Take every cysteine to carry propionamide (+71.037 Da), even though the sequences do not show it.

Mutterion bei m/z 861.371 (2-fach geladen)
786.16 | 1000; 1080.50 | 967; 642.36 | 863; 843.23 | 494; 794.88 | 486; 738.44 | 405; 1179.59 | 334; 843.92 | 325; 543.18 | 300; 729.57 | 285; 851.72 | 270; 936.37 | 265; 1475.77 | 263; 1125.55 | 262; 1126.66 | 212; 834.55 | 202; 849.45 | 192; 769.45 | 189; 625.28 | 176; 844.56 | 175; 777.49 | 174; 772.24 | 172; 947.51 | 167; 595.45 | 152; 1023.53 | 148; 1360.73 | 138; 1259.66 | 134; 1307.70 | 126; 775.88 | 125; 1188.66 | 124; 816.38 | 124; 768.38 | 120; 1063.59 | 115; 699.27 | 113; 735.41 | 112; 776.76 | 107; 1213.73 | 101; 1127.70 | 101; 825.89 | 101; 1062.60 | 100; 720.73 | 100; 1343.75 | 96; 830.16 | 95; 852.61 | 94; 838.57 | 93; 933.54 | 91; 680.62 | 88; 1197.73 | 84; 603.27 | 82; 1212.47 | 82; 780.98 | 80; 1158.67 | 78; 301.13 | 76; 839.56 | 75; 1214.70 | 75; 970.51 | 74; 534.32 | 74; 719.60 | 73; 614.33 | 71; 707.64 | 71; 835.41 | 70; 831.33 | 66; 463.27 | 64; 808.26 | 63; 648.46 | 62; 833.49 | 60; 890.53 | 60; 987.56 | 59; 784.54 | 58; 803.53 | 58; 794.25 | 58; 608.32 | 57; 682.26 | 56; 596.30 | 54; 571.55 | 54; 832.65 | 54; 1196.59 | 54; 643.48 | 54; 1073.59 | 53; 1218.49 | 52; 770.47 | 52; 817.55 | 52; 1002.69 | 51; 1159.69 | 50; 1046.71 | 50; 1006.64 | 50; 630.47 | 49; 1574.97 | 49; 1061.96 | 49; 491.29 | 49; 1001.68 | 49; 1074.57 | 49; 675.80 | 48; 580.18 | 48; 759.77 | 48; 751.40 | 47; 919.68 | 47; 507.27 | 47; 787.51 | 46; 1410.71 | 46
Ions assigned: y4 (463.27) | y5 +A (534.32) | y6 +N (648.46) | y7 +S (735.41) | y8 +N (849.45) | y9 +S (936.37) | y10 +S (1023.53) | y11 +G (1080.50) | y12 +V (1179.59) | y13 +Q (1307.70) | b2 +NW (301.13) | b4 +NQ (543.18) | b5 +V (642.36) | b6 +G (699.27) | b7 +S (786.16) | b9 +SN (987.56) | b11 +SN (1188.66) | b12 +A (1259.66) | b13 +T (1360.73) | b14 +D (1475.77) | b5-17 (625.28) | b6-17 (682.26) | b7-18 (768.38) | b7-17 (769.45) | b9-17 (970.51) | b13-17 (1343.75) | a5 (614.33) | b5+i (643.48) | b7-17+i (770.47)
Best hit: NWNQVGSSNSNATDID (very high)
Order not fixed by the main ion series: N1-W2, I15-D16

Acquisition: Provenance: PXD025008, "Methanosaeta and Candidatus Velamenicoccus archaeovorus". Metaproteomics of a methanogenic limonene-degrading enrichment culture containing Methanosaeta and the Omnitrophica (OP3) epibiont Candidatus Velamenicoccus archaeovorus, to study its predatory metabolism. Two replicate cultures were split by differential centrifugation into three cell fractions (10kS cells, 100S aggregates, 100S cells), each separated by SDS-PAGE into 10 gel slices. Sample conditions: run type: fraction series; organism: Methanosaeta and Candidatus Velamenicoccus archaeovorus (enrichment culture); material: cells; medium: methanogenic medium with limonene as carbon source; extract: 10 000 S pellet (10kS cells); fraction: gel slice 10. The enzyme used for digestion was trypsin. Tandem mass spectra were obtained on LTQ Orbitrap Velos by means of CID fragmentation. MS2 resolution: low (0.5 m/z tolerance).